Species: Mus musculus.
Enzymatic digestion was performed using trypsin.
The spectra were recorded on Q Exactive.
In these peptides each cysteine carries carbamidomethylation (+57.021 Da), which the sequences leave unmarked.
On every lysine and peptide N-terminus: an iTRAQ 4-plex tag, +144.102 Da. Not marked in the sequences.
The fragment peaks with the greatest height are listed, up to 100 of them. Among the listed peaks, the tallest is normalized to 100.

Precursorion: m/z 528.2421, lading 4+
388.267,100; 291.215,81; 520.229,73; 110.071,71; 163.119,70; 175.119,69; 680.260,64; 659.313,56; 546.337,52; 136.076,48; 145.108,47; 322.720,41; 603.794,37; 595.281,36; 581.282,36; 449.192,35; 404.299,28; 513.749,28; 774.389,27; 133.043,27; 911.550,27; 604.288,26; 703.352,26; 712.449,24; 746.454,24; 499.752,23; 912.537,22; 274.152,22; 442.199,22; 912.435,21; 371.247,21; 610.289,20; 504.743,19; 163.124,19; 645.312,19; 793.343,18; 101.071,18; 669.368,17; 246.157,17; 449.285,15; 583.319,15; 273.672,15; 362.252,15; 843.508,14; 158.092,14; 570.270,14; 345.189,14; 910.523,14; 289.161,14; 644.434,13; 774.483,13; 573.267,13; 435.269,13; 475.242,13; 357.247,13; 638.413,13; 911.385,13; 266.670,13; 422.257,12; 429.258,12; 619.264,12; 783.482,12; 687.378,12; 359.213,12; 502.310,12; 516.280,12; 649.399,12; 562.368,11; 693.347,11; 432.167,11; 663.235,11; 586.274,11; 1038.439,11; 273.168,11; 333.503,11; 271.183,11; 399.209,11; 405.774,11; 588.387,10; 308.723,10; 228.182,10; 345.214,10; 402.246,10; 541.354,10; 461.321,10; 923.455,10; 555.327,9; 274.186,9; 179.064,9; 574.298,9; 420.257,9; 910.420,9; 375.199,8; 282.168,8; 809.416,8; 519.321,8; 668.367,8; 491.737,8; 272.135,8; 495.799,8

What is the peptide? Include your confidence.
TEHRPCTYQLCACNR (99%)

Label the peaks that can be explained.
Q immonium = 101.071, H immonium = 110.071, C(cam) immonium = 133.043, Y immonium = 136.076, tag ion = 145.108, y(1)-NH3 = 158.092, y(1) = 175.119, b(1) = 246.157, y(2)-NH3 = 272.135, y(2) = 289.161, b(2) = 375.199, y(3)-NH3 = 432.167, y(3) = 449.192, b(7)-H2O^2+ = 504.743, b(7)^2+ = 513.749, y(4) = 520.229, b(8)-H2O^2+ = 586.274, b(8)^2+ = 595.281, b(9)^2+ = 659.313, y(5)-NH3 = 663.235, y(5) = 680.260, y(6) = 793.343

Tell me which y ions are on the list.
y1, y2, y3, y4, y5 and y6.

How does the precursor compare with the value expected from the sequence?
Against the calculated m/z of 528.2429, the error is -1.5 ppm.

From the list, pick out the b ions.
b1, b2, b7, b8 and b9.